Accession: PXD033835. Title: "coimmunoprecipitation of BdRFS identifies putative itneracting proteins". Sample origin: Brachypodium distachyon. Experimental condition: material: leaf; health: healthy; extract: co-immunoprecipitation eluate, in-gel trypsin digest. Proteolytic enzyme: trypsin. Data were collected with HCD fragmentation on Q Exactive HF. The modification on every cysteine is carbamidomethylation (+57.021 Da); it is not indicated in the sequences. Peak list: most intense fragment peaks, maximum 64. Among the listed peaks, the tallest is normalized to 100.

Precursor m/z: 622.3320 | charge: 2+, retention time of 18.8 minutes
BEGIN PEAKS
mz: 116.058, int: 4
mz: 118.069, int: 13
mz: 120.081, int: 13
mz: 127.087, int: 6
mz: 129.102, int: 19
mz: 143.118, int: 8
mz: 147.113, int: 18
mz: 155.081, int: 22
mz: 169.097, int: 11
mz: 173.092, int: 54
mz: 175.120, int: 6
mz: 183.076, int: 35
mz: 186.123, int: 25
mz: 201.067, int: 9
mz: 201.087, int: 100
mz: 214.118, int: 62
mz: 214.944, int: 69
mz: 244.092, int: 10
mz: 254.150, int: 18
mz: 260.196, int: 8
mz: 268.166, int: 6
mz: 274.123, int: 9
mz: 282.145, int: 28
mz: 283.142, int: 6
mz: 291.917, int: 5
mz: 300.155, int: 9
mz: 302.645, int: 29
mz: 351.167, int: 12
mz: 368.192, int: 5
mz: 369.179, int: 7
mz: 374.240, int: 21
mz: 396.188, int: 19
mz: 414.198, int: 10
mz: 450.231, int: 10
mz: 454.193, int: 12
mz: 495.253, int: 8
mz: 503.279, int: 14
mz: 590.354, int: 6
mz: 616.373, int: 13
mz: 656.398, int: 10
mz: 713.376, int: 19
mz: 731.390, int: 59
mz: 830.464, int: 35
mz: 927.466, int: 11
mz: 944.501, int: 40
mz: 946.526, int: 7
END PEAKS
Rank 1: EAVNVS(+27.99)LENLK (90%)
Mods: formylation on S6; Elemental formula: C53H90N14O20; Share of listed intensity explained: 67%; Bonds covered: 9 of 10; From protein: Carbonic anhydrase (LOC100834303, A0A0Q3GCH7)
Ion assignments:
y1-H2O 129.102
y1 147.113
a2 173.092
b2-H2O 183.076
VN-CO internal 186.123
b2 201.087
VN internal 214.118
EN internal 244.092
y2 260.196
b3-H2O 282.145
b3 300.155
y3 374.240
b4-H2O 396.188
b4 414.198
b5-H2O 495.253
y4 503.279
y5 616.373
y6-H2O 713.376
y6 731.390
y7 830.464
y8-NH3 927.466
y8 944.501